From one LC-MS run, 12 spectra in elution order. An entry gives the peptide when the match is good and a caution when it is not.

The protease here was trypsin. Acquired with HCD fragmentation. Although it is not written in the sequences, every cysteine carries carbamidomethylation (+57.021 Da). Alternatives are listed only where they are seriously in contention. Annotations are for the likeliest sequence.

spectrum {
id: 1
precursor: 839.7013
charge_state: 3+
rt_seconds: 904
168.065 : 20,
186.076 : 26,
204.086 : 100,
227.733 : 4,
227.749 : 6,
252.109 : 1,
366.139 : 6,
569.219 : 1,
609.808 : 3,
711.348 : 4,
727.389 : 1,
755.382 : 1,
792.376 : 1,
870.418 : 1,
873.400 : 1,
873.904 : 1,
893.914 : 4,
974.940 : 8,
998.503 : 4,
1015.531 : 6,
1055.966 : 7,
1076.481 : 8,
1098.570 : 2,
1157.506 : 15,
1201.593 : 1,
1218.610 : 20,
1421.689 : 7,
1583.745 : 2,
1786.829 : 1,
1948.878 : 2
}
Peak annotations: none
Proposed peptide: none found

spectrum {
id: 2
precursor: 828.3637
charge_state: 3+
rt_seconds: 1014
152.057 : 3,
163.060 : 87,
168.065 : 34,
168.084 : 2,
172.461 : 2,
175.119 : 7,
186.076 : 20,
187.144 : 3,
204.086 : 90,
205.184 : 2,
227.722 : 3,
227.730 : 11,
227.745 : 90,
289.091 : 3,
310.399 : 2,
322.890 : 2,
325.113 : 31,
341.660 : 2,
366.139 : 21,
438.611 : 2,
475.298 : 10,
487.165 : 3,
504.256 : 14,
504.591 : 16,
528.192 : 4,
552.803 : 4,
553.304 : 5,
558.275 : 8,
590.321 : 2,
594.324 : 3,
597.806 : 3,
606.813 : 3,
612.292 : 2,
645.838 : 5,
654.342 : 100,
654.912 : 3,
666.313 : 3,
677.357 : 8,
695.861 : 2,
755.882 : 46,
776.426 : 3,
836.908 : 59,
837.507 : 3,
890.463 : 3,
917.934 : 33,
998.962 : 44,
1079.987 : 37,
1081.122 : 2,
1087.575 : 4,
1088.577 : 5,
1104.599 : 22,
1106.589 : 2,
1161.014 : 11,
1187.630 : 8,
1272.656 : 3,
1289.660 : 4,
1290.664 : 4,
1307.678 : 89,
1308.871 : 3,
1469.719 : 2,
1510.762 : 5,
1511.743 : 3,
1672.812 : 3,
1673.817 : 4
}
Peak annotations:
175.119	y1
475.298	y4
590.321	y5
677.357	y6
776.426	y7
890.463	y8
187.144	a2
168.065	ox HexNAc-2H2O
186.076	ox HexNAc-H2O
204.086	ox HexNAc
366.139	ox HexHexNAc
504.256	Y2^3
528.192	ox Hex2HexNAc
552.803	Y0^2
558.275	Y3^3
654.342	Y1^2
666.313	Y5^3
755.882	Y2^2
836.908	Y3^2
917.934	Y4^2
998.962	Y5^2
1104.599	Y0
1307.678	Y1
1510.762	Y2
1672.812	Y3
504.591	Y2^3+i
553.304	Y0^2+i
1673.817	Y3+i
Proposed peptide: ITN[+1378.4757]VSDATKR (90%)
Calculated mass: 2482.0692 Da
Precursor mass error: +0.0 ppm
Order not fixed by the main ion series: I1-T2, A7-K9

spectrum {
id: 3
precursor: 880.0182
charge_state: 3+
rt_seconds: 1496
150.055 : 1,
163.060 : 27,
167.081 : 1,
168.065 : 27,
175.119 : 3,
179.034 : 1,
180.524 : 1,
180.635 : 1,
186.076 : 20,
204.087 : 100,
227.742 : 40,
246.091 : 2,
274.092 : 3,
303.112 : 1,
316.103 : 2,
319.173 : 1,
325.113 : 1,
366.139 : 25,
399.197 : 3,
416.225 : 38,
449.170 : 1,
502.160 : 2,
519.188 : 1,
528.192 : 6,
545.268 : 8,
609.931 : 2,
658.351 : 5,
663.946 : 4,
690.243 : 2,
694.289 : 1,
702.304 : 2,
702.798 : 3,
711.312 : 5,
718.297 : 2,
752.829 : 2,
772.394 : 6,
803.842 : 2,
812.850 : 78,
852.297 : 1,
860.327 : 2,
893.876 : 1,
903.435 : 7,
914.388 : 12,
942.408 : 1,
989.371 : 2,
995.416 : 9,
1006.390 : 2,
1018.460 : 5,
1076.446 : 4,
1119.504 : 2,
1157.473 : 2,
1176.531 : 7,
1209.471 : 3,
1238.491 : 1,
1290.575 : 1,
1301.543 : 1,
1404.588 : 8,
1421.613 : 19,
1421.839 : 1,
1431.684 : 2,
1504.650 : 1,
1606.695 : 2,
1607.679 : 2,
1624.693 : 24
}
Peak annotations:
175.119	y1
319.173	y3
416.225	y4
545.268	y5
658.351	y6
772.394	y7
903.435	y8
1018.460	y9
1119.504	y10
1176.531	y11
1290.575	y12
246.091	b2
303.112	b3
519.188	b5
1006.390	b9
399.197	y4-NH3
502.160	b5-NH3
860.327	b8-NH3
989.371	b9-NH3
168.065	ox HexNAc-2H2O
186.076	ox HexNAc-H2O
204.087	ox HexNAc
366.139	ox HexHexNAc
528.192	ox Hex2HexNAc
609.931	Y2^3
663.946	Y3^3
711.312	Y0^2
812.850	Y1^2
914.388	Y2^2
995.416	Y3^2
1076.446	Y4^2
1157.473	Y5^2
1421.613	Y0
1624.693	Y1
Proposed peptide: MN[+1216.4229]GTDMNLEPGSR (90%)
Calculated mass: 2637.0304 Da
Precursor mass error: +0.9 ppm
Order not fixed by the main ion series: G11-S12

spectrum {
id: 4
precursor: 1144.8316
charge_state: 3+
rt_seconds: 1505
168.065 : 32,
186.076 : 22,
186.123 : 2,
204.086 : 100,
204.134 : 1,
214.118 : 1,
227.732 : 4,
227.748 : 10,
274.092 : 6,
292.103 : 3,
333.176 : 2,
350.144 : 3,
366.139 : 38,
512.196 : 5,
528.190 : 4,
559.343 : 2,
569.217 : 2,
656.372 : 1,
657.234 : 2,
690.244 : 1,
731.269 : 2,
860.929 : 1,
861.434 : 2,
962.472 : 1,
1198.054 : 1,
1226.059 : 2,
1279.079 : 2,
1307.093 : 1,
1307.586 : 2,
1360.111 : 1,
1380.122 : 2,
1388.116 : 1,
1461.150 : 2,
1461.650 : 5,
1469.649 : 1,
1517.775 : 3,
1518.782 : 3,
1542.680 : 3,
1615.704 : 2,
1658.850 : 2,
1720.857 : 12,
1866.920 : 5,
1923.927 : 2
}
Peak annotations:
204.134	y2
333.176	y3
559.343	y5
214.118	b2
186.123	a2
168.065	ox HexNAc-2H2O
186.076	ox HexNAc-H2O
204.086	ox HexNAc
366.139	ox HexHexNAc
512.196	ox HexHexNAcFuc
528.190	ox Hex2HexNAc
860.929	Y1^2
962.472	Y2^2
1517.775	Y0
1720.857	Y1
1866.920	Y1+Fuc
1923.927	Y2
861.434	Y1^2+i
1518.782	Y0+i
Proposed peptide: NVETNNSTVLIEGK plus an N-glycan near 1915 Da; its composition is open (90%)

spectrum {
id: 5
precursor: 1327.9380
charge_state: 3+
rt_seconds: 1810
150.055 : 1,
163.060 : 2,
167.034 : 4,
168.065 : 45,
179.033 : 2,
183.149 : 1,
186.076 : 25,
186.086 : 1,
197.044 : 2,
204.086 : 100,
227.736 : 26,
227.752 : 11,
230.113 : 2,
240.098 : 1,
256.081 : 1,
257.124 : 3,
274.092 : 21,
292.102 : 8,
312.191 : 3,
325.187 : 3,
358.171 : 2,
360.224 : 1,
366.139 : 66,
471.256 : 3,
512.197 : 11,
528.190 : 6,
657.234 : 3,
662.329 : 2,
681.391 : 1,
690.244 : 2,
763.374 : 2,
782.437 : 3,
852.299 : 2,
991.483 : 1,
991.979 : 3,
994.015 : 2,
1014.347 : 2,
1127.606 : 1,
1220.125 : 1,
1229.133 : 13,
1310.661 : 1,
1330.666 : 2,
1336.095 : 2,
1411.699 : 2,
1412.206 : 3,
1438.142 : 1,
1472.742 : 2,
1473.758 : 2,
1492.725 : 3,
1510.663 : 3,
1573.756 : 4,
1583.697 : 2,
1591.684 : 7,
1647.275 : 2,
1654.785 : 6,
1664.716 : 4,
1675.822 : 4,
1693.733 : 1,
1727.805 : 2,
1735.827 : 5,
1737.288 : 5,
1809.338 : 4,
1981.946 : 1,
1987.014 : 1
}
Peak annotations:
662.329	y5
763.374	y6
1472.742	y13
471.256	b4
681.391	b6
782.437	b7
325.187	b3-H2O
168.065	ox HexNAc-2H2O
186.076	ox HexNAc-H2O
204.086	ox HexNAc
366.139	ox HexHexNAc
512.197	ox HexHexNAcFuc
528.190	ox Hex2HexNAc
1229.133	Y1^2
1330.666	Y2^2
1411.699	Y3^2
1492.725	Y4^2
1573.756	Y5^2
230.113	TQ internal
257.124	QQ internal
312.191	PLT internal
358.171	TQQ internal
1412.206	Y3^2+i
1473.758	y13+i
Proposed peptide: ITQQPLTPASQVNLTCQVQK carrying about 1728 Da of N-glycan of unsettled composition (90%)

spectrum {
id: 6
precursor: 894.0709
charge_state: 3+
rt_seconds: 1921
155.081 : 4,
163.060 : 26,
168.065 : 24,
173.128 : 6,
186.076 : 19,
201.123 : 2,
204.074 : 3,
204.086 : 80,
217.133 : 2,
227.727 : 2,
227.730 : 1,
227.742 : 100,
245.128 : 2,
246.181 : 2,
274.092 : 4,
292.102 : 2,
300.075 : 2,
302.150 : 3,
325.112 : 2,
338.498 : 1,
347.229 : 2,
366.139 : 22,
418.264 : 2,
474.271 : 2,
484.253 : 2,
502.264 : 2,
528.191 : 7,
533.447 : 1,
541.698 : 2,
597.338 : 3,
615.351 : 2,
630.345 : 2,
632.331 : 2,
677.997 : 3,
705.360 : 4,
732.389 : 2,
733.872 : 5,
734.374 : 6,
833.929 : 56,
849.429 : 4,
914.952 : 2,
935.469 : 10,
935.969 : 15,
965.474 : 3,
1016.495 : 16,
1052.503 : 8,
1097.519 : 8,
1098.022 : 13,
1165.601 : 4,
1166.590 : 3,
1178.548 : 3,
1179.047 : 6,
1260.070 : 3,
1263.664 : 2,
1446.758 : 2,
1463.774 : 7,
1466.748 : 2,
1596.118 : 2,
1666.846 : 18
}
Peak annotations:
246.181	y2
347.229	y3
418.264	y4
849.429	y8
1263.664	y12
632.331	y12^2
201.123	b2
502.264	b5
615.351	b6
484.253	b5-H2O
597.338	b6-H2O
173.128	a2
474.271	a5
168.065	ox HexNAc-2H2O
186.076	ox HexNAc-H2O
204.086	ox HexNAc
366.139	ox HexHexNAc
528.191	ox Hex2HexNAc
677.997	Y3^3
732.389	Y0^2
833.929	Y1^2
935.469	Y2^2
1016.495	Y3^2
1097.519	Y4^2
1178.548	Y5^2
1463.774	Y0
1666.846	Y1
155.081	GP internal
217.133	PF-CO internal
245.128	PF internal
302.150	GPF internal
935.969	Y2^2+i
1098.022	Y4^2+i
1179.047	Y5^2+i
Proposed peptide: SLGPFLSTENATVK carrying about 1216 Da of N-glycan of unsettled composition (90%)

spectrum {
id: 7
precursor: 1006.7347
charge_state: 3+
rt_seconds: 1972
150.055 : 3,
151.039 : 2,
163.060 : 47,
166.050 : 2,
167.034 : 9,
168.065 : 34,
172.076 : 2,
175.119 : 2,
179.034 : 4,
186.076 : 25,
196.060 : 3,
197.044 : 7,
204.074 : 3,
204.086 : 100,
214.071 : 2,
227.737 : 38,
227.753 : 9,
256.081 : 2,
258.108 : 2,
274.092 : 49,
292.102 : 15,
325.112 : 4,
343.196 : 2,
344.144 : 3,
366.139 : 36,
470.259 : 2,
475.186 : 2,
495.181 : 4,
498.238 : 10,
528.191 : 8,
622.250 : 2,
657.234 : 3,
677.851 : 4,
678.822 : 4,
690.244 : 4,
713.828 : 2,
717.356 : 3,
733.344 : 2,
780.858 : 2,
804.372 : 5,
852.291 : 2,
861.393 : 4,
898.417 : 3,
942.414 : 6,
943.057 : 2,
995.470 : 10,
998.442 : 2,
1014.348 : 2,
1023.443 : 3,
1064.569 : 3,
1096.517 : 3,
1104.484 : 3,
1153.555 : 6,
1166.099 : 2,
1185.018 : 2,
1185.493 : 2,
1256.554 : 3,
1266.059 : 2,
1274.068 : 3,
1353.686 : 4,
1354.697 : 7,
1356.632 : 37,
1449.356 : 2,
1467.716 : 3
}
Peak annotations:
344.144	b3
475.186	b4
622.250	b5
168.065	ox HexNAc-2H2O
186.076	ox HexNAc-H2O
204.086	ox HexNAc
366.139	ox HexHexNAc
528.191	ox Hex2HexNAc
678.822	Y1^2
861.393	Y3^2
942.414	Y4^2
1023.443	Y5^2
1153.555	Y0
1356.632	Y1
Proposed peptide: DLDMFINASK plus an N-glycan near 1865 Da; its composition is open (90%)

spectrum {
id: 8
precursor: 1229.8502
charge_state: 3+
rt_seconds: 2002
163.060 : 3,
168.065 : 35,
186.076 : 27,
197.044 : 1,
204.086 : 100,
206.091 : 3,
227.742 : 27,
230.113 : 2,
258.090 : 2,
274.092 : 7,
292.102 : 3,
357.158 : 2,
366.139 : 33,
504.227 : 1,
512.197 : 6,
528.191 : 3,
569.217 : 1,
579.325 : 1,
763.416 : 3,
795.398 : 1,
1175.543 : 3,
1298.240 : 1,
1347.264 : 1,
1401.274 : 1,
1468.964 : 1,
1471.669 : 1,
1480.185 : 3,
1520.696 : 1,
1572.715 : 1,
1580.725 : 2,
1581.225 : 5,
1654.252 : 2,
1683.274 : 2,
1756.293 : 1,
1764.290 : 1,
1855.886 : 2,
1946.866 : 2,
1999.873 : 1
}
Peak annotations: none
Proposed peptide: none found

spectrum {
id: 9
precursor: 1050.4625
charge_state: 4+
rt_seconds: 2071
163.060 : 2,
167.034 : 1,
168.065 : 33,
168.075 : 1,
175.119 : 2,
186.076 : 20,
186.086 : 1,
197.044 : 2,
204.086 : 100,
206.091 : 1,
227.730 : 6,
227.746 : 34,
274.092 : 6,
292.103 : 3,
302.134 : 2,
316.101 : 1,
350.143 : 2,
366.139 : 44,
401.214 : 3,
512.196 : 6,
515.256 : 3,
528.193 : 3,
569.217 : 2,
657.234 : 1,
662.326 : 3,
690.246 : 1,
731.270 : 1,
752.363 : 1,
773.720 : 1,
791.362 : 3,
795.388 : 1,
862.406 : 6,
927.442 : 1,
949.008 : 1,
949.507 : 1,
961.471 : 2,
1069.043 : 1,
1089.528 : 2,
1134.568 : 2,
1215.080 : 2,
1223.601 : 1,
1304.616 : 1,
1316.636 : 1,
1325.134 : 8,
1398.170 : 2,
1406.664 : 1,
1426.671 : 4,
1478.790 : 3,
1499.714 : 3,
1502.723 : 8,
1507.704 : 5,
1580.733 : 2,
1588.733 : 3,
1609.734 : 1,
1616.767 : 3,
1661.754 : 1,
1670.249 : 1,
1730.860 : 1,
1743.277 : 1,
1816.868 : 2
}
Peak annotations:
175.119	y1
401.214	y3
515.256	y4
662.326	y5
791.362	y6
862.406	y7
961.471	y8
1089.528	y9
1304.616	y11
1502.723	y13
1616.767	y14
1816.868	y16
302.134	b3
927.442	b9-NH3
168.065	ox HexNAc-2H2O
186.076	ox HexNAc-H2O
204.086	ox HexNAc
366.139	ox HexHexNAc
512.196	ox HexHexNAcFuc
528.193	ox Hex2HexNAc
1223.601	Y0^2
1325.134	Y1^2
1398.170	Y1+Fuc^2
1426.671	Y2^2
1499.714	Y2+Fuc^2
1507.704	Y3^2
1588.733	Y4^2
Proposed peptide: SDVLNTSLNPTSQQVAEFNPER with an N-glycan of about 1753 Da, composition not settled (90%)

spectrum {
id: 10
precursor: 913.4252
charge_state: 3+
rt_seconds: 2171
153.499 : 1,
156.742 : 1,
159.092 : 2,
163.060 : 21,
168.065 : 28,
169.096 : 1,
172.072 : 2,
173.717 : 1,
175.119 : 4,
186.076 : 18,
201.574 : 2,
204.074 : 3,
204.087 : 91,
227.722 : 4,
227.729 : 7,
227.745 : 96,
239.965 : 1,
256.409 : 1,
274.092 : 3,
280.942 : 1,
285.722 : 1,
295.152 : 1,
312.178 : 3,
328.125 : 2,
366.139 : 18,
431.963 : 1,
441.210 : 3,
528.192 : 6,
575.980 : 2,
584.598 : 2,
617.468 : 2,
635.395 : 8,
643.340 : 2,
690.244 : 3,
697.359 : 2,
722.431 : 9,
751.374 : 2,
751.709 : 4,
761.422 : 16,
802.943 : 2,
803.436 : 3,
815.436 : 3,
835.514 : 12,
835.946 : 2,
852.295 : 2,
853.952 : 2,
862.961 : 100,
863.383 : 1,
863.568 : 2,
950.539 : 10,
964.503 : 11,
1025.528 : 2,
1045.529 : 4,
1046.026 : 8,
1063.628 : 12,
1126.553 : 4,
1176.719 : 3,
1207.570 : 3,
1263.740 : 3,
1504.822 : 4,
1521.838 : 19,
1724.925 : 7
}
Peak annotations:
175.119	y1
312.178	y2
635.395	y5
722.431	y6
835.514	y7
950.539	y8
1063.628	y9
1176.719	y10
1263.740	y11
172.072	b2
295.152	y2-NH3
328.125	b4-H2O
441.210	b5-H2O
168.065	ox HexNAc-2H2O
186.076	ox HexNAc-H2O
204.087	ox HexNAc
366.139	ox HexHexNAc
528.192	ox Hex2HexNAc
643.340	Y2^3
697.359	Y3^3
751.374	Y4^3
761.422	Y0^2
862.961	Y1^2
964.503	Y2^2
1045.529	Y3^2
1126.553	Y4^2
1207.570	Y5^2
1521.838	Y0
1724.925	Y1
751.709	Y4^3+i
1046.026	Y3^2+i
Proposed peptide: N[+1216.4229]GSSIIDLSPLIHR (90%)
Calculated mass: 2737.2540 Da
Precursor mass error: -0.1 ppm
Order not fixed by the main ion series: N1-G2, P10-I12

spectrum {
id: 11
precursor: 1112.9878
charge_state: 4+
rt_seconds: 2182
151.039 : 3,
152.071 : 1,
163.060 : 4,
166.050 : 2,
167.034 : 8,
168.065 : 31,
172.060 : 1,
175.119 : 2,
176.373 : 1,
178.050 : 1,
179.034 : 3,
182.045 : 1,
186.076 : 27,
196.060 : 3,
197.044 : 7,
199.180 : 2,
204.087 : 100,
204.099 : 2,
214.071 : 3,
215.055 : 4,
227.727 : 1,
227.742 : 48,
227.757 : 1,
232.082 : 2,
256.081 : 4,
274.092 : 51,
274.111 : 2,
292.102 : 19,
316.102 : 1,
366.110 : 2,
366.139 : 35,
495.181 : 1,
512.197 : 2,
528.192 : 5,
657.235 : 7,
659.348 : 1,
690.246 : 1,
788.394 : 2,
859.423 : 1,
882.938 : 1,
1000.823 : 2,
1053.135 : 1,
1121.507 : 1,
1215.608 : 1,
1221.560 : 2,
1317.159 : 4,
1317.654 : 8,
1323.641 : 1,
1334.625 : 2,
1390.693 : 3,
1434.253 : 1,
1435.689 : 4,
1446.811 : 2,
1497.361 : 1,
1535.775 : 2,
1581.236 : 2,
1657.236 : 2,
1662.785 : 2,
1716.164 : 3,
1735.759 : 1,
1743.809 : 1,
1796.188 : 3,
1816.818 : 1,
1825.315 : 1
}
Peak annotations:
175.119	y1
659.348	y5
788.394	y6
859.423	y7
1221.560	y10
1334.625	y11
1435.689	y12
199.180	a2
168.065	ox HexNAc-2H2O
186.076	ox HexNAc-H2O
204.087	ox HexNAc
274.092	ox NeuAc-H2O
292.102	ox NeuAc
366.139	ox HexHexNAc
512.197	ox HexHexNAcFuc
528.192	ox Hex2HexNAc
657.235	ox HexHexNAcNeuAc
1215.608	Y0^2
1317.159	Y1^2
1317.654	Y1^2+i
Proposed peptide: IIISPEEN[+2018.7084]VTLTCTAENQLER (90%)
Calculated mass: 4447.9192 Da
Precursor mass error: +0.7 ppm
Order not fixed by the main ion series: I1-V9, T12-T14, N17-E20

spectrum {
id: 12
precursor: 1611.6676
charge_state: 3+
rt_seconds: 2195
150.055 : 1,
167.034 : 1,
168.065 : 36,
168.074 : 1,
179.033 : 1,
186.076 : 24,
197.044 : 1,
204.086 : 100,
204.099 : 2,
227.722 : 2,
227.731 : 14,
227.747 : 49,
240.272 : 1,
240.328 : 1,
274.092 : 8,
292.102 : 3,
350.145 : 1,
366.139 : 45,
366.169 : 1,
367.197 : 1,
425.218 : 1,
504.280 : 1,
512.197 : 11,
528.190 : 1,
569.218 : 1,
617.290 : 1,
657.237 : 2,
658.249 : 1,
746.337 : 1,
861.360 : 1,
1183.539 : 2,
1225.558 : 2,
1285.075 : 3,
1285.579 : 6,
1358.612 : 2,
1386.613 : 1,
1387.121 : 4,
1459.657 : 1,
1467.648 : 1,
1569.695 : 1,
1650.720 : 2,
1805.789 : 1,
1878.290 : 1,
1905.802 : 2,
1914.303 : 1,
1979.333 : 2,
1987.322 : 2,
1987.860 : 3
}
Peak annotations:
367.197	y3
617.290	y5
746.337	y6
861.360	y7
504.280	b4
168.065	ox HexNAc-2H2O
186.076	ox HexNAc-H2O
204.086	ox HexNAc
274.092	ox NeuAc-H2O
292.102	ox NeuAc
366.139	ox HexHexNAc
512.197	ox HexHexNAcFuc
528.190	ox Hex2HexNAc
657.237	ox HexHexNAcNeuAc
1183.539	Y0^2
1285.075	Y1^2
1386.613	Y2^2
1459.657	Y2+Fuc^2
1467.648	Y3^2
1285.579	Y1^2+i
1387.121	Y2^2+i
Proposed peptide: FKLDWLGN[+2465.8937]CSGLNDESYGYK picked at isotope +1 (90%)
Calculated mass: 4830.9622 Da
Order not fixed by the main ion series: F1-D4, W5-N13, S16-Y17, G18-K20